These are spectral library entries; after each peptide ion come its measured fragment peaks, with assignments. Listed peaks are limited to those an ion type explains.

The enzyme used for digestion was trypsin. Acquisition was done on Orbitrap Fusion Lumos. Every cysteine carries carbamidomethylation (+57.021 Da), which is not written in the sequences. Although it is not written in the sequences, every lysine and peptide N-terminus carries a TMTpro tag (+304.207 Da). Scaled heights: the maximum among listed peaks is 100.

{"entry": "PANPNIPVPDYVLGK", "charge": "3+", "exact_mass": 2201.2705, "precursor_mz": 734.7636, "peak_list": {"587.346": [100, "b3"], "508.340": [77, "y2"], "621.424": [59, "y3"], "798.441": [45, "b5"], "911.525": [44, "b6"], "376.149": [42, "int(PDY)"], "451.319": [29, "y1"], "1095.635": [23, "y7"], "213.086": [22, "int(PD)"], "473.303": [17, "b2"], "212.102": [17, "int(NP)"], "475.217": [15, "int(VPDY)"], "1107.642": [15, "b8"], "720.494": [13, "y4"], "883.537": [12, "a6"], "305.214": [9, "cleaved tag"], "559.352": [7, "a3"], "1292.766": [7, "y9 iso1"], "548.319": [5, "y7^2+"], "1291.767": [5, "y9"], "684.403": [4, "b4"], "572.270": [4, "int(PVPDY)"], "263.139": [4, "int(YV)"], "235.144": [3, "int(YV-CO)"], "998.585": [3, "y6"], "894.507": [3, "b6-NH3"], "279.097": [3, "int(DY)"]}}
Confidence: 0.99

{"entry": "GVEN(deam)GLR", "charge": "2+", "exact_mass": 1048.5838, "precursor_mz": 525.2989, "peak_list": {"345.224": [100, "y3"], "705.375": [29, "b4"], "175.119": [21, "y1"], "762.396": [21, "b5"], "460.251": [11, "y4"], "590.348": [10, "b3"], "461.305": [8, "b2"], "362.237": [5, "b1"], "875.479": [4, "b6"], "328.197": [4, "y3-NH3"], "443.224": [4, "y4-NH3"], "305.214": [3, "cleaved tag"], "288.203": [3, "y2"], "516.294": [3, "parent-H2O^2+"], "271.177": [3, "y2-NH3"], "688.360": [2, "y6"], "589.291": [2, "y5"], "401.164": [2, "int(VEN(deam)G)"]}}
Confidence: 0.99

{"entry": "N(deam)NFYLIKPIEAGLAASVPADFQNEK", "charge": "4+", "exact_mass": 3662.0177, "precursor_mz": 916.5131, "peak_list": {"751.945": [100, "b7^2+"], "1252.646": [28, "y8"], "985.564": [19, "b12^2+"], "626.826": [15, "y8^2+"], "694.403": [15, "y3"], "451.318": [14, "y1"], "1147.653": [11, "b16-H2O^2+"], "681.352": [10, "b3"], "468.244": [9, "int(PIEAG)"], "857.013": [9, "b9^2+"], "1042.106": [9, "b13^2+"], "580.362": [9, "y2"], "420.241": [8, "b1"], "921.536": [8, "b10^2+"], "1077.625": [8, "b14^2+"], "284.124": [7, "int(PAD)"], "411.223": [6, "int(PIEA)"], "1197.687": [6, "b17-NH3^2+"], "844.413": [5, "b4"], "957.056": [5, "b11^2+"], "957.505": [5, "b5"], "340.186": [5, "int(PIE)"], "805.439": [5, "y4-NH3"], "305.215": [5, "cleaved tag"], "136.076": [4, "immonium Y"], "969.538": [4, "y5"], "822.462": [4, "y4"], "559.249": [3, "int(PADFQ)"], "211.144": [3, "int(PI)"], "1235.625": [3, "y8-NH3"], "431.192": [3, "int(PADF)"], "581.326": [3, "int(PIEAGL)"]}}
Confidence: 0.95